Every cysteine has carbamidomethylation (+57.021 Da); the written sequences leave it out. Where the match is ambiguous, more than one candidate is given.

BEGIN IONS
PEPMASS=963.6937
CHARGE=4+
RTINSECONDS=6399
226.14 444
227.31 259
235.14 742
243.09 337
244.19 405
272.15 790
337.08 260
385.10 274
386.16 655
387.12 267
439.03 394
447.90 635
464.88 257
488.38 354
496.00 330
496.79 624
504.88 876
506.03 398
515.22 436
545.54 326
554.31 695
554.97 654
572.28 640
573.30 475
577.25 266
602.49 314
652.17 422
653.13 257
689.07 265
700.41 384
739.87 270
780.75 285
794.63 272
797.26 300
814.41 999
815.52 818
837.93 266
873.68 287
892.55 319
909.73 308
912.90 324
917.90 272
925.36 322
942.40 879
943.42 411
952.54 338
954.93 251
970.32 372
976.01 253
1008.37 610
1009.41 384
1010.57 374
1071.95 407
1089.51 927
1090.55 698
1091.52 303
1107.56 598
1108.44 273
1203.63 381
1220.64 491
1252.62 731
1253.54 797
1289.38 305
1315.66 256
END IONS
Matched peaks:
- y2, 272.15
- y3, 386.16
- y4, 515.22
- y5, 572.28
- y6, 700.41
- y7, 814.41
- y8, 942.40
- y9, 1089.51
- y10, 1252.62
- b2, 235.14
- b8^2+, 447.90
- b9, 1008.37
- b9^2+, 504.88
- b10, 1107.56
- b11, 1220.64
- b12-H2O, 1315.66
- b10^2+ or y5-H2O, 554.31
- y8 isotope, 943.42
- b9 isotope, 1009.41
- y9 isotope, 1090.55
- b10 isotope, 1108.44
Top hit: HPTSTQNQNVLLNEQFS[Phospho]PNNQQYFQNQGENPR, 0.99
Modifications: phosphorylation on S17 | Error: +9.6 ppm | Bonds covered: 14 of 31 | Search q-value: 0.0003

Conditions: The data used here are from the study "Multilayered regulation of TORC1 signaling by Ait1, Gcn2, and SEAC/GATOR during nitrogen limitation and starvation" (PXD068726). Species: Saccharomyces cerevisiae. Digestion was done with trypsin. Tandem mass spectra were obtained on Orbitrap Fusion Lumos. Fragment m/z values are accurate only to about 0.5.